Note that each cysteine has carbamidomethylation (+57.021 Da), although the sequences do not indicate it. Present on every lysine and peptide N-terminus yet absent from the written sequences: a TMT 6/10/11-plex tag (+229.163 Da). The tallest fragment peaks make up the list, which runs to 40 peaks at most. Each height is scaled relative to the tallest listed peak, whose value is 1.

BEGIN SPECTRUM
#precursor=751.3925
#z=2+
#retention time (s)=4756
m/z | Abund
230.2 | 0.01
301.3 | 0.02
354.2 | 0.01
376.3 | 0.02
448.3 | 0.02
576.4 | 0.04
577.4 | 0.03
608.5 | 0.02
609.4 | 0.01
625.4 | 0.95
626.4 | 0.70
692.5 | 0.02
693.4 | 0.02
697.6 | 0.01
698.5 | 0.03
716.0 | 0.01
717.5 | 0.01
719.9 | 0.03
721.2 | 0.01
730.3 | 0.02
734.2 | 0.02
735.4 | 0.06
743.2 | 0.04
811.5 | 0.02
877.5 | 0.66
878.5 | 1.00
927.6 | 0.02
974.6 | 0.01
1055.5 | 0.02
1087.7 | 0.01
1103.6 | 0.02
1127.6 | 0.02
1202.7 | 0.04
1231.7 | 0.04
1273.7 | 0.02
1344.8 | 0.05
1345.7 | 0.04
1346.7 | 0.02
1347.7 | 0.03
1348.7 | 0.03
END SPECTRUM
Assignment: AFQWDPQQPR
Reliability: fairly confident
Modifications: only the fixed ones
Theoretical neutral mass: 1500.7677 Da
Error: +1.9 ppm
Bonds covered: 4 of 9
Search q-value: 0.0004
Taxon: Homo sapiens
Precursor neutral mass: 1500.770 Da
Annotated peaks: 625.4 [y5] | 301.3 [b1] | 448.3 [b2] | 576.4 [b3] | 877.5 [b5] | 1202.7 [a8]

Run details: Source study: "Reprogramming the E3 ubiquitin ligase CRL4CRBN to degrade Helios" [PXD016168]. Origin (species): Homo sapiens. Sample details: run type: fraction series; strain: Jurkat; material: cells; health: T-cell acute lymphoblastic leukemia cell line; time: 4 hours; tmt channels: vehicle (DMSO) x3, ALV1 1 µM, ALV2 1 µM; fraction: 17. The peptides result from digestion with trypsin. Spectra were acquired by CID fragmentation; the instrument was Orbitrap Fusion Lumos. The fragment scans are low resolution (about ±0.5 m/z).